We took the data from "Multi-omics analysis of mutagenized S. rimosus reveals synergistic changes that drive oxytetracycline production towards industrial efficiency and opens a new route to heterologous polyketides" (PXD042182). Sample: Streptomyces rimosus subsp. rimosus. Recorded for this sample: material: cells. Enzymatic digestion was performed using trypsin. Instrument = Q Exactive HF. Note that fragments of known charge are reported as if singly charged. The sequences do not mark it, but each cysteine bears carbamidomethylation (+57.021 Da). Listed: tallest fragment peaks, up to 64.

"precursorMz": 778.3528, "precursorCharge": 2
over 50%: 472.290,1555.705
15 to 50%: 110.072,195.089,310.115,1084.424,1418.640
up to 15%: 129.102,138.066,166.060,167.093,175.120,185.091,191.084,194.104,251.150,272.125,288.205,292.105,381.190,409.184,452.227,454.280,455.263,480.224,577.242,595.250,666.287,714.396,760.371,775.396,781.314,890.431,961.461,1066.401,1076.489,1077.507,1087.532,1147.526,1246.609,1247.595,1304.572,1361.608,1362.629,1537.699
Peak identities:
175.120  y1
288.205  y2
472.290  y4
775.396  y7
890.431  y8
961.461  y9
1076.489  y10
1147.526  y11
1418.640  y14
195.089  b2
310.115  b3
409.184  b4
480.224  b5
595.250  b6
666.287  b7
781.314  b8
1084.424  b11
454.280  y4-H2O
455.263  y4-NH3
292.105  b3-H2O
577.242  b6-H2O
1066.401  b11-H2O
167.093  a2
381.190  a4
452.227  a5
1555.705  precursor
185.091  int(PS)
272.125  int(GDV)
110.072  immonium H
Sequence: HGDVADADSTDPSIR (confidence 0.99)
Elemental formula: C62H98N20O27
Calculated mass: 1554.6910 Da
Precursor mass error: +0.0 ppm
Intensity explained: 88%
Bonds covered: 11 of 14
Observed mass: 1554.691 Da
Order not shown by the fragments: S9-D11, P12-S13